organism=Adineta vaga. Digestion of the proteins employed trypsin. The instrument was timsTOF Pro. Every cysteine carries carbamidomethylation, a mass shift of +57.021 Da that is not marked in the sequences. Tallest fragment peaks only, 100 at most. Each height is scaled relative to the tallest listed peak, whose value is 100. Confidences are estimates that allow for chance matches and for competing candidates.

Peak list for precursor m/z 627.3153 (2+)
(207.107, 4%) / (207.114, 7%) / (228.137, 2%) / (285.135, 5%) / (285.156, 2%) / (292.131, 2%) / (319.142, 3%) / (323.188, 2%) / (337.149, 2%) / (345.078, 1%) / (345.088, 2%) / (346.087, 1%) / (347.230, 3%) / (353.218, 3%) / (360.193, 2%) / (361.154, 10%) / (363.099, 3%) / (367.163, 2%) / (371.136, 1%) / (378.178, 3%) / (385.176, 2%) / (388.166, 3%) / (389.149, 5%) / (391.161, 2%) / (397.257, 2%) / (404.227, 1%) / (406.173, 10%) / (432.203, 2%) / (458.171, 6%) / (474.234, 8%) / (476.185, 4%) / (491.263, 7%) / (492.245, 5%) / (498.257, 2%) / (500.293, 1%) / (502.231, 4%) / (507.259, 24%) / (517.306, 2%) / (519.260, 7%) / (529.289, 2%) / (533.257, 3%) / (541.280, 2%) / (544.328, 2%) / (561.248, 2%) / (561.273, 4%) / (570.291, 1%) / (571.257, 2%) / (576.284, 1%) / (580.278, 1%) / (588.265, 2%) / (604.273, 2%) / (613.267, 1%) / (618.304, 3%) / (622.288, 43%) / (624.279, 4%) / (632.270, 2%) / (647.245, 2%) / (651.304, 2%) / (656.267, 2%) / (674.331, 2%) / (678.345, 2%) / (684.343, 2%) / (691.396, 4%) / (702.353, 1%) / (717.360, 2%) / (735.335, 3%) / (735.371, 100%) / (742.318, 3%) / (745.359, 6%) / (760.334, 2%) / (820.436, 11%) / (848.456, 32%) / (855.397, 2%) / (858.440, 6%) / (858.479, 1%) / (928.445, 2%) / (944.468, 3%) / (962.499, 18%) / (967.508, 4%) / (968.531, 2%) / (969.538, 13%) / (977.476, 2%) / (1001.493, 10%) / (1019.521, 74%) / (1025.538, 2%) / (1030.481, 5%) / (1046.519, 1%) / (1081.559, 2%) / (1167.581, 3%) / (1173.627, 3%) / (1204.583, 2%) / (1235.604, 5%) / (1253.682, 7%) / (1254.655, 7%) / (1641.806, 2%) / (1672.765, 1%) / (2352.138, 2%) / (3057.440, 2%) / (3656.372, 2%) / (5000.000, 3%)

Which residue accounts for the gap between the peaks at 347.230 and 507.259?
The step is 160.029; cysteine (C) with carbamidomethylation has residue mass 160.031 and matches it.

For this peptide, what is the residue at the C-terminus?
It is lysine (K).

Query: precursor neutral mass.
By the relation M = (m/z − 1.00728) × 2, M is 1252.616 Da.

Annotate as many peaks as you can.
207.114 (a2), 228.137 (NI internal), 285.156 (GNI internal), 292.131 (b3), 319.142 (FGN internal), 345.088 (DCS-H2O internal), 347.230 (y3), 361.154 (CSI internal), 363.099 (DCS internal), 378.178 (a4), 388.166 (b4-H2O), 389.149 (b4-NH3), 406.173 (b4), 476.185 (LDCS internal), 491.263 (a5), 502.231 (b5-NH3), 507.259 (y4), 519.260 (b5), 604.273 (y5-H2O), 618.304 (precursor-H2O(2+)), 622.288 (y5), 717.360 (y6-H2O), 735.371 (y6), 848.456 (y7), 962.499 (y8), 1019.521 (y9)

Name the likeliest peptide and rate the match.
SFGNILDCSIK
Match confidence: near certain

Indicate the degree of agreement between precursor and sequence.
Theoretical m/z 627.3134; mass error +3.1 ppm.

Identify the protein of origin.
Uncharacterized protein (EDS130_LOCUS9223, A0A813YUR3, Adineta ricciae), residues 413 to 423 (not unique: other genes encoding it, 12).

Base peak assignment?
At m/z 735.371: y6, corresponding to the last 6 residues (LDCSIK), charge 1+.

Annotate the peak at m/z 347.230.
The ion y3 gives the peak at m/z 347.230; it corresponds to the last 3 residues (SIK), charge 1+.